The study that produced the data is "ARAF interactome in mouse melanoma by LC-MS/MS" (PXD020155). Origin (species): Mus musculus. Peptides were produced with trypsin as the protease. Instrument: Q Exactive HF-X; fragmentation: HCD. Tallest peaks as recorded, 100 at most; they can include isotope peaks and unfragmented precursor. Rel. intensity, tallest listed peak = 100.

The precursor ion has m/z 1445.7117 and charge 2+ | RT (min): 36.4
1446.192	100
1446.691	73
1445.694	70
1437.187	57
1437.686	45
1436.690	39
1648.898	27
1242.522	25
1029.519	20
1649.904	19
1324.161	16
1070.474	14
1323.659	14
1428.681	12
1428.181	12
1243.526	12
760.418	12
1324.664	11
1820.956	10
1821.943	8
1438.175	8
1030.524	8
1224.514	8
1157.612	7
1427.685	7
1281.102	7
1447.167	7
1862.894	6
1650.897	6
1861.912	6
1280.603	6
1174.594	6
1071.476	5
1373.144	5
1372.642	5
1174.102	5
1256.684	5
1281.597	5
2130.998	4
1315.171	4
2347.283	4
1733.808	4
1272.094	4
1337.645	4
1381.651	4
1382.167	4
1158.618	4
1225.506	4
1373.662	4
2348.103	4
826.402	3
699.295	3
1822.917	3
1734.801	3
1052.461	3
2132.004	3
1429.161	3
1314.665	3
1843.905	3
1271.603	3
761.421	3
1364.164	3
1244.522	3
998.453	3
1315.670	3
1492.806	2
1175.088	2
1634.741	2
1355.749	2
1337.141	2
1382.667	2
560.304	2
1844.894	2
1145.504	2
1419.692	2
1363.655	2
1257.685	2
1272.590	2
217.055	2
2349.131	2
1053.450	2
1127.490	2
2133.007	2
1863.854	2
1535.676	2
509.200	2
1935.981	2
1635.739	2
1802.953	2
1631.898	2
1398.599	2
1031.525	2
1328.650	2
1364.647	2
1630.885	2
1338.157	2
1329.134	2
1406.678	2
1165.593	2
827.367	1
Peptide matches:
* EDGNKPGKEDGN(deam)GVHVVKPGDTVNDIAK [near certain]
Mods: deamidation on N12 | Elemental formula: C121H196N36O46 | Precursor error: -0.6 ppm | Explained intensity: 59% | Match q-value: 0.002 | Protein: Immunoglobulin G-binding protein A (spa, P38507) | Position in protein: 401-428 | Protein's organism: Staphylococcus aureus
Marked peaks: 560.30 y5; 760.42 y7 +TV; 1029.52 y10 +PGD; 1157.61 y11 +K; 1256.68 y12 +V; 1355.75 y13 +V; 1492.81 y14 +H; 1648.90 y16 +GV; 1820.96 y18 +GN(deam); 1935.98 y19 +D; 1174.10 y23²⁺; 1323.66 y26²⁺ +GNK; 826.40 b8; 1070.47 b10 +ED; 1127.49 b11 +G; 1242.52 b12 +N(deam); 1398.60 b14 +GV; 1535.68 b15 +H; 1634.74 b16 +V; 1733.81 b17 +V; 1861.91 b18 +K; 2131.00 b21 +PGD; 1280.60 b25²⁺; 1337.14 b26²⁺ +I; 1372.64 b27²⁺ +A; 1630.89 y16-H2O; 1802.95 y18-H2O; 1314.67 y26-H2O²⁺; 1052.46 b10-H2O; 1053.45 b10-NH3; 1224.51 b12-H2O; 1843.91 b18-H2O; 1271.60 b25-H2O²⁺; 1328.65 b26-NH3²⁺; 1363.66 b27-H2O²⁺; 1436.69 prec-H2O²⁺; 761.42 y7+i; 1030.52 y10+i; 1031.53 y10+2i; 1071.48 b10+i; 1158.62 y11+i; 1174.59 y23²⁺+i; 1175.09 y23²⁺+2i; 1225.51 b12-H2O+i; 1243.53 b12+i; 1244.52 b12+2i; 1257.69 y12+i; 1272.09 b25-H2O²⁺+i; 1272.59 b25-H2O²⁺+2i; 1281.10 b25²⁺+i; 1281.60 b25²⁺+2i; 1315.17 y26-H2O²⁺+i; 1315.67 y26-H2O²⁺+2i; 1324.16 y26²⁺+i; 1324.66 y26²⁺+2i; 1337.65 b26²⁺+i; 1338.16 b26²⁺+2i; 1364.16 b27-H2O²⁺+i; 1373.14 b27²⁺+i; 1437.19 prec-H2O²⁺+i; 1437.69 prec-H2O²⁺+2i; 1631.90 y16-H2O+i; 1635.74 b16+i; 1649.90 y16+i; 1650.90 y16+2i; 1734.80 b17+i; 1844.89 b18-H2O+i; 2132.00 b21+i; 2133.01 b21+2i